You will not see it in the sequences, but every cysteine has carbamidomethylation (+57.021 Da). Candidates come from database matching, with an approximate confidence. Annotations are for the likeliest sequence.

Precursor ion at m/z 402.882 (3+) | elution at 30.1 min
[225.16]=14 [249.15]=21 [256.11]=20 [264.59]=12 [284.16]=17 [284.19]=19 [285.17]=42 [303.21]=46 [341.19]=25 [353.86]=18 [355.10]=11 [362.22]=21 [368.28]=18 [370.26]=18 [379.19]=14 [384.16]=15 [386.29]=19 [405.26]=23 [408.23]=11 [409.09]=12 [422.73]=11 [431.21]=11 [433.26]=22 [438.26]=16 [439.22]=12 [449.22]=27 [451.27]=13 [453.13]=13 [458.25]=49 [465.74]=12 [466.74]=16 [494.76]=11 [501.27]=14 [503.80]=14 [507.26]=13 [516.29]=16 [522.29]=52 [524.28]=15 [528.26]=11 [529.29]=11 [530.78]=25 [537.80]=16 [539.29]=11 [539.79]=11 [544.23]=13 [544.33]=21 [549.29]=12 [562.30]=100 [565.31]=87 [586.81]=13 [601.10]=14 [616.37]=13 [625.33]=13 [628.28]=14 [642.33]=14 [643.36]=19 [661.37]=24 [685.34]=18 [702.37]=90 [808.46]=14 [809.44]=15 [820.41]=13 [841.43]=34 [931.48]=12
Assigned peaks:
303.21,y2 +KR
565.31,y4 +FD
702.37,y5 +H
408.23,y6(2+) +I
465.74,y7(2+) +D
522.29,y8(2+) +I
642.33,b5
685.34,y5-NH3
528.26,int. HFDK
Suggested sequence: YIDIHFDKR
Assignment confidence: almost certain, 99%
Next best: none close
Elemental formula: C56H83N15O15
Calculated mass: 1205.6193 Da
Intensity explained: 25%
Cleavages seen: 6 of 8
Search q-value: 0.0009
Neutral mass: 1205.624 Da
Residues whose order the peaks leave open: F6-D7, K8-R9

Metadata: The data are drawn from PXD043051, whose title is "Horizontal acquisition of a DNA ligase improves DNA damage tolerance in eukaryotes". Organism(s): Adineta vaga. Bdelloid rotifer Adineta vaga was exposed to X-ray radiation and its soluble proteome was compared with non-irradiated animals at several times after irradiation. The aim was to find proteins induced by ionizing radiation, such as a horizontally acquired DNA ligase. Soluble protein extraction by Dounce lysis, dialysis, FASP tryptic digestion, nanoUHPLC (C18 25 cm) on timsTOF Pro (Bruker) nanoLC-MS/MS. Experimental condition: material: whole animal soluble protein extract. Proteins were proteolysed with trypsin. The experiment used timsTOF Pro as its mass spectrometer.